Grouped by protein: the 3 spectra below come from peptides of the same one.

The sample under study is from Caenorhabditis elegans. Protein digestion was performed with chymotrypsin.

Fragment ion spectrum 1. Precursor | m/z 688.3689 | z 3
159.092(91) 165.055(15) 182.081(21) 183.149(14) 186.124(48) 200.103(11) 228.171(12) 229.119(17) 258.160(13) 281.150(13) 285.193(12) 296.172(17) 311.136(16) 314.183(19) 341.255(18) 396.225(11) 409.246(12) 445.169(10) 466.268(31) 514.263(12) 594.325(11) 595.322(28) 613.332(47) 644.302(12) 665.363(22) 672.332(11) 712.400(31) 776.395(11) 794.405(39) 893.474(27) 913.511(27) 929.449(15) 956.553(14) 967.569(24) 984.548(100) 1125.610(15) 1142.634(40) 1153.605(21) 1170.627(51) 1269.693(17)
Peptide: KIVKASNGDAWVEAQGKVY
Est. probability: 99%
Peak labels: 182.081: y1; 281.150: y2; 409.246: y3; 466.268: y4; 594.325: y5; 665.363: y6; 794.405: y7; 893.474: y8; 341.255: b3; 913.511: b9; 984.548: b10; 1170.627: b11; 1269.693: b12; 776.395: y7-18; 1153.605: b11-17; 956.553: a10; 1142.634: a11; 186.124: internal GK; 200.103: internal AQ; 228.171: internal VK; 229.119: internal VE; 285.193: internal GKV; 314.183: internal QGK; 159.092: immonium W

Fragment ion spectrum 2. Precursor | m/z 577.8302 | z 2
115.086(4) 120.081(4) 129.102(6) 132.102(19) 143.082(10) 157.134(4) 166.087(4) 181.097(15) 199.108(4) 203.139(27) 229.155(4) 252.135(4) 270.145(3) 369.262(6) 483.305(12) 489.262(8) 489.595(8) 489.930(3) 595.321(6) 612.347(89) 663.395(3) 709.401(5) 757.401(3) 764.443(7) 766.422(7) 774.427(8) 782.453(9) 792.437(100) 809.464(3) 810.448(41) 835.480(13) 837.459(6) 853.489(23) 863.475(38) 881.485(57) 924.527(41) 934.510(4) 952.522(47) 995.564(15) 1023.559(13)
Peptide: RVINEPTAAAL
Est. probability: 99%
Peak labels: 132.102: y1; 203.139: y2; 369.262: b3; 483.305: b4; 612.347: b5; 709.401: b6; 810.448: b7; 881.485: b8; 952.522: b9; 1023.559: b10; 595.321: b5-17; 792.437: b7-18; 863.475: b8-18; 934.510: b9-18; 782.453: a7; 853.489: a8; 924.527: a9; 995.564: a10; 115.086: internal AA-28; 143.082: internal AA; 181.097: internal PT-18; 199.108: internal PT; 252.135: internal PTA-18; 270.145: internal PTA

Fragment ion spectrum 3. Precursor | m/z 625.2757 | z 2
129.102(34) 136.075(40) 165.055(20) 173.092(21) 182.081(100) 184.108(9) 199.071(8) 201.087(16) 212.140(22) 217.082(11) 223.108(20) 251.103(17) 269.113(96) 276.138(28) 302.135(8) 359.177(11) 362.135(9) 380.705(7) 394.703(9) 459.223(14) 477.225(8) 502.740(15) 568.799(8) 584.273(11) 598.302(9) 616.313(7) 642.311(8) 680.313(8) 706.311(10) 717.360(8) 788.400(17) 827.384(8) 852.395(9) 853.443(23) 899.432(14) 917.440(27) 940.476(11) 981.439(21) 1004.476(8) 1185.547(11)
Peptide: M[Oxidation]KM[Oxidation]KETAESY
Est. probability: 99%
Peak labels: 182.081: y1; 269.113: y2; 827.384: y7; 276.138: b2; 680.313: b5; 852.395: b7; 981.439: b8; 251.103: y2-18; 212.140: b2-64; 359.177: b3-64; 616.313: b5-64; 717.360: b6-64; 788.400: b7-64; 917.440: b8-64; 1004.476: b9-64; 173.092: internal TA; 199.071: internal ES-18; 201.087: internal AE; 217.082: internal ES; 302.135: internal ETA; 136.075: immonium Y

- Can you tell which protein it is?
  Heat shock protein hsp-6 (hsp-6, P11141).

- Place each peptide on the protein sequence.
  KIVKASNGDAWVEAQGKVY (121-139), MKMKETAESY (150-159), RVINEPTAAAL (196-206).

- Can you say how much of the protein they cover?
  A total of 40 of 657 residues (6%).